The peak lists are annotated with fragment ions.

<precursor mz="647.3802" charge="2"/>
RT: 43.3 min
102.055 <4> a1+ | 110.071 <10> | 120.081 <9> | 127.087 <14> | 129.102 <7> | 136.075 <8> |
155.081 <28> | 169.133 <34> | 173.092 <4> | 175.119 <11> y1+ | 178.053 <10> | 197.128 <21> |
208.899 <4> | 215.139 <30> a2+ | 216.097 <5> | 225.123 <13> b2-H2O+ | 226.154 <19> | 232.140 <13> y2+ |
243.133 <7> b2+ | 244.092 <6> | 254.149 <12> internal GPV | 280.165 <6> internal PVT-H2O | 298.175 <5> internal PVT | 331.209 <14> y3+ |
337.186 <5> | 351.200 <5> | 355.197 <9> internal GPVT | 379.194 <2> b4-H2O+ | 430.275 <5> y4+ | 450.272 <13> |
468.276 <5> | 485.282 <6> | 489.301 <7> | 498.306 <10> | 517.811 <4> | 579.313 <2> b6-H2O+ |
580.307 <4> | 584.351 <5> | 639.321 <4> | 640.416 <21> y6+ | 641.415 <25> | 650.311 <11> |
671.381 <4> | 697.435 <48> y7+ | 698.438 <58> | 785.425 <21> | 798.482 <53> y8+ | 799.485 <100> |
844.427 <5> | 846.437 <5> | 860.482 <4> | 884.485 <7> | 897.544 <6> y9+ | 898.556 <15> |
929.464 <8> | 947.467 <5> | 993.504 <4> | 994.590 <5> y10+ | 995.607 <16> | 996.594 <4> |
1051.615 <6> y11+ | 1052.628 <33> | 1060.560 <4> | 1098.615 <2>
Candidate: ELGPVTGPLVVGR - firm, 99%
Molecular formula: C58H100N16O17
Theoretical neutral mass: 1292.7452 Da
Matched intensity: 32%
Bond coverage: 10 of 12
Neutral mass: 1292.746 Da

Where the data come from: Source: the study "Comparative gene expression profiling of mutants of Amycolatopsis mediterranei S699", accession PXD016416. The biological material was derived from Amycolatopsis mediterranei S699. Sample details: material: cells. Proteins were cut into peptides with trypsin. Data acquired on Q Exactive.